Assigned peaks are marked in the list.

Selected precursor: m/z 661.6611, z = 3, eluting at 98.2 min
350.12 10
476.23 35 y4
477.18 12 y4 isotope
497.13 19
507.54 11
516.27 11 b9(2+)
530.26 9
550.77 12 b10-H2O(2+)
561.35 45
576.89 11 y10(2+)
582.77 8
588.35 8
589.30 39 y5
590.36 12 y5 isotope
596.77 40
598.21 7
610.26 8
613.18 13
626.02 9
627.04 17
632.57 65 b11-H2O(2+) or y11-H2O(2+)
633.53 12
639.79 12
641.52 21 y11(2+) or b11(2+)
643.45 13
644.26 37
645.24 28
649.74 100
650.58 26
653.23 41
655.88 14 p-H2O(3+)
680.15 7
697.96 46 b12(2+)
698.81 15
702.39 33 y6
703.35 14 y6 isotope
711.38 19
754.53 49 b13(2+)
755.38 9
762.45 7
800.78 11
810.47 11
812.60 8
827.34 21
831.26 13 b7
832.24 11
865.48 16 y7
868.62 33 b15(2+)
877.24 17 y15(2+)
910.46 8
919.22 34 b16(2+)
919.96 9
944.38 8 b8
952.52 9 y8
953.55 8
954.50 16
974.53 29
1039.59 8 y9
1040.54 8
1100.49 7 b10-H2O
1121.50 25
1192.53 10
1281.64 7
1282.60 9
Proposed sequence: TEWNNGELSSYLIDITK
Confidence: firm, 99%
Lower-ranked matches: nothing close
Modified residues: none; Chemical formula: C88H135N21O31; Theoretical neutral mass: 1981.9633 Da; Intensity explained: 42%; Bonds covered: 10 of 16; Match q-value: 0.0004; From protein: 6-phosphogluconate dehydrogenase, decarboxylating (gnd, P00350); Location: 220-236; Measured neutral mass: 1981.961 Da; Cleavage: one end was not made by the enzyme; Order not fixed by the main ion series: T1-E2, W3-E7, D14-I15

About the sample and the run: Source species: Escherichia coli. Experimental condition: method: C18 nanoLC, Orbitrap Fusion Lumos, positive mode, DDA CID. Protein cleavage by trypsin. Peptides were fragmented with CID. The fragment scans are low resolution (about ±0.5 m/z).